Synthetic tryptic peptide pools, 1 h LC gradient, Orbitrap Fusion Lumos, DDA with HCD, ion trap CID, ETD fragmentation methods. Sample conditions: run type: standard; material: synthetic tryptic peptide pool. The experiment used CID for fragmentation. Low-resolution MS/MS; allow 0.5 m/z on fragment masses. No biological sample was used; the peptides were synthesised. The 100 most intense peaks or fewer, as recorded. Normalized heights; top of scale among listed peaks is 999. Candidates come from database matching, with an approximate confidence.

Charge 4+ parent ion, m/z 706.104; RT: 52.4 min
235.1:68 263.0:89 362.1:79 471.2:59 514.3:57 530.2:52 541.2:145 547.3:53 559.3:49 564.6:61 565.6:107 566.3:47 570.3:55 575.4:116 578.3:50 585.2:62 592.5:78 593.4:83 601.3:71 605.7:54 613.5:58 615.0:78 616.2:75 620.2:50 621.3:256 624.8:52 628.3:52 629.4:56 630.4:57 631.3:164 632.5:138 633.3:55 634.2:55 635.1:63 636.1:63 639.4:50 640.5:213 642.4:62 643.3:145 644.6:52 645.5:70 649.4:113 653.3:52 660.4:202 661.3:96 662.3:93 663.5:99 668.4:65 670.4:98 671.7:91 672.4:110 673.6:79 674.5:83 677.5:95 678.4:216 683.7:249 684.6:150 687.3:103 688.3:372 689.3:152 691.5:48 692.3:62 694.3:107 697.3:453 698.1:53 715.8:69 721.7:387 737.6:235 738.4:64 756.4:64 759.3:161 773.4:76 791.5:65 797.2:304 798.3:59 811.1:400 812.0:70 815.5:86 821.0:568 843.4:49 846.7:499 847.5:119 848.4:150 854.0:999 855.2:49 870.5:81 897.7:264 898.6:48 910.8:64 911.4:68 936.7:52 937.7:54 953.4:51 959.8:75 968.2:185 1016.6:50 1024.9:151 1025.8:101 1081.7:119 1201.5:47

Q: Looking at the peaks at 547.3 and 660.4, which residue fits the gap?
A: Between the peaks lies a gap of 113.1, matching leucine or isoleucine (L/I), for which the residue mass is 113.1.

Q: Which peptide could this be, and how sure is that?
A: MMVANILNNEAFMNQEITKAFHVR
Certainty: 0.99

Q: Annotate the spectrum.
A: 629.4: y5; 737.6: y12++; 811.1: y13++; 846.7: y14++; 968.2: y16++; 1024.9: y17++; 1081.7: y18++; 721.7: y18+++; 759.3: y19+++; 821.0: y21+++; 854.0: y22+++; 897.7: y23+++; 263.0: b2; 362.1: b3; 547.3: b5; 660.4: b6; 773.4: b7; 1201.5: b11; 530.2: b5-NH3; 643.3: b6-NH3; 756.4: b7-NH3; 870.5: b8-NH3; 235.1: a2; 541.2: y13+++ or y4-NH3; 797.2: b14++ or y20+++; 661.3: b6 isotope

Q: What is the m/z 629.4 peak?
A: m/z 629.4 corresponds to y5, i.e. the last 5 residues (AFHVR), charge 1+.